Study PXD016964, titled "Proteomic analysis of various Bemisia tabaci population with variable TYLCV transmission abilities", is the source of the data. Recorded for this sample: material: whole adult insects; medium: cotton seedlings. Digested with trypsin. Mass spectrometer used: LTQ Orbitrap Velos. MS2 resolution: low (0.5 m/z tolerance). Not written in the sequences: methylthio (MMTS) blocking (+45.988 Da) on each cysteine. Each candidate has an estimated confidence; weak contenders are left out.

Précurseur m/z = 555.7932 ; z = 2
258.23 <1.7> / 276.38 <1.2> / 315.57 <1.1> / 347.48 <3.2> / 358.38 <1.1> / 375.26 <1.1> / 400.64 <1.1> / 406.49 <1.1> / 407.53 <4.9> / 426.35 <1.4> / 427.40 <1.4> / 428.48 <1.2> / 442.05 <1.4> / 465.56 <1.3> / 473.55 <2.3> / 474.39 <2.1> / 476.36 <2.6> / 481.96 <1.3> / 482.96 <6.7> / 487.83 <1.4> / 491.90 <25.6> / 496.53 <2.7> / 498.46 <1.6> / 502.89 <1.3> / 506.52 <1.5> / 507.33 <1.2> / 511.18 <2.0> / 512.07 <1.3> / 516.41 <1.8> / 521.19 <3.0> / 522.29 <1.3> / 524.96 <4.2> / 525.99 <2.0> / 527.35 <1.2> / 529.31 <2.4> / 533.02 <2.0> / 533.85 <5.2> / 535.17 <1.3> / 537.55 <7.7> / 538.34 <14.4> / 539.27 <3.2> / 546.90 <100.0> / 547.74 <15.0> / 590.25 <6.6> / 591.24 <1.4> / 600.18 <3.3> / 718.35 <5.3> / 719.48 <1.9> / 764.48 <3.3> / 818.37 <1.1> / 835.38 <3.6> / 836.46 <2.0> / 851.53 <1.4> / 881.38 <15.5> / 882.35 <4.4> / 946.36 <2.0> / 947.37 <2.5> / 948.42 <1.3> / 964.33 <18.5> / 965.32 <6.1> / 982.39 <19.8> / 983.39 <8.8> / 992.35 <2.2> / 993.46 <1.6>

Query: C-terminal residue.
Lysine (K).

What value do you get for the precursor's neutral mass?
Take the m/z, subtract 1.00728, multiply what remains by 2, and you get 1109.572 Da.

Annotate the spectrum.
476.36 y4, 491.90 y8^2, 521.19 b4, 522.29 b4+i, 546.90 precursor-H2O^2, 590.25 y5, 591.24 y5+i, 718.35 y6, 719.48 y6+i, 764.48 b6, 835.38 b7, 836.46 b7+i, 881.38 y7, 882.35 y7+i, 947.37 b8-NH3, 948.42 b8-NH3+i, 964.33 b8, 982.39 y8, 983.39 y8+i

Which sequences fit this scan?
KTYKNEAEK, probability 99%

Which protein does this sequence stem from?
Uncharacterized protein (BEMITA_LOCUS10318, A0A9P0AIZ0), residues 185 to 193 (other genes whose proteins hold it: 2).

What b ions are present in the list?
b4, b6, b7 and b8.